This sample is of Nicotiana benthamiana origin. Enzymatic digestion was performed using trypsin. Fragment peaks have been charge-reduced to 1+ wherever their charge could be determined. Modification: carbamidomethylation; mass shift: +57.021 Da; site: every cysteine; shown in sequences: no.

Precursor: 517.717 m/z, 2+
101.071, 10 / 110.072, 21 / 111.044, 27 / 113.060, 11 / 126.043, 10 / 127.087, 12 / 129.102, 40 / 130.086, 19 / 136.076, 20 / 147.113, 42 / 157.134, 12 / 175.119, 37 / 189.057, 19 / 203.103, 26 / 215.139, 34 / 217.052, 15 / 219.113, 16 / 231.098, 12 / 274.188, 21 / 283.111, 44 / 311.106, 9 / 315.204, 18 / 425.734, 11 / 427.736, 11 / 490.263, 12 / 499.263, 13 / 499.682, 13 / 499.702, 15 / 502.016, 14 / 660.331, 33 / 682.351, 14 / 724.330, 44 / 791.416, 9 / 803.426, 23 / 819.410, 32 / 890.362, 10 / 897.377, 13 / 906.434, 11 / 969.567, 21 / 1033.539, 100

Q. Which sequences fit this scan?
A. M(+15.99)YSM(+15.99)SEVR (98%)

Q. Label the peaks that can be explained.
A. 136.076 is imm. Y | 175.119 is y1 | 274.188 is y2 | 283.111 is a2 | 311.106 is b2 | 490.263 is y4 | 660.331 is y6-64 | 724.330 is y6

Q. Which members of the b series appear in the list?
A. b2.

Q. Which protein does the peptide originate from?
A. Nitrate reductase [NADH] 1 (NIA1, P11605, Nicotiana tabacum), residues 533 to 540 (not unique: other genes encoding it, 5).

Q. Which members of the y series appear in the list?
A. y1, y2, y4 and y6.

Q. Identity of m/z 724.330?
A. At m/z 724.330: y6, corresponding to the last 6 residues (SMSEVR), charge 1+.